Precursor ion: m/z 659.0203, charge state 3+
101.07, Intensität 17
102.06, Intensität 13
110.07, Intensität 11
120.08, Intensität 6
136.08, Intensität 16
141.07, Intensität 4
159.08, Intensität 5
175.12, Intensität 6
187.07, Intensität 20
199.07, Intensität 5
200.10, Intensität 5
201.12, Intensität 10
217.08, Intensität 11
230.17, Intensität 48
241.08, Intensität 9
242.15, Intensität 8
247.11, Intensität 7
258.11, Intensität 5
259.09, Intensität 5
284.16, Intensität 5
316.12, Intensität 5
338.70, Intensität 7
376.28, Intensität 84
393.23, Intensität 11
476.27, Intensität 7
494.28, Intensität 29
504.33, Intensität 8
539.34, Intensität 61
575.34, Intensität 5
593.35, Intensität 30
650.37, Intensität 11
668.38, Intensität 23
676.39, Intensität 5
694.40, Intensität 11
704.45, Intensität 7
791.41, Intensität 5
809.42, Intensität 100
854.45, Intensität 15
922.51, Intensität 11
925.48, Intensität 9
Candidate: [+229.1629]-YTVTDLQAGEEYK[+229.1629]
Confidence: almost certain, 99%
Monoisotopic mass: 1974.0352 Da | Share of listed intensity explained: 91% | From protein: Titin (Ttn, A2ASS6) | Residues: 30102-30114 | Species: Mus musculus | Order taken from the database: G9-E10
Peak labels: 376.28 is y1 | 539.34 is y2 | 668.38 is y3 | 854.45 is y5 | 925.48 is y6 | 393.23 is b1 | 494.28 is b2 | 593.35 is b3 | 694.40 is b4 | 809.42 is b5 | 922.51 is b6 | 650.37 is y3-H2O | 476.27 is b2-H2O | 575.34 is b3-H2O | 676.39 is b4-H2O | 791.41 is b5-H2O | 159.08 is internal-GE-CO | 187.07 is internal-GE | 199.07 is internal-TD-H2O | 200.10 is internal-QA | 201.12 is internal-TV | 217.08 is internal-TD | 241.08 is internal-EE-H2O | 242.15 is internal-LQ | 258.11 is internal-AGE | 259.09 is internal-EE | 316.12 is internal-GEE | 101.07 is Q immonium | 102.06 is E immonium | 136.08 is Y immonium | 230.17 is cleaved tag

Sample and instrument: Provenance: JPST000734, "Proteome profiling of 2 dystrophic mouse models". The biological source of the sample is Mus musculus. Conditions of this sample: strain: C57BL/6 background; material: tibialis anterior muscle; health: mixed: healthy and Duchenne muscular dystrophy models; multiplexed genotypes: wild type, mdx, mdx52 (3 mice each); fraction: IEF fraction 28. The proteins underwent trypsin digestion. How were the spectra acquired? On Q Exactive, using HCD.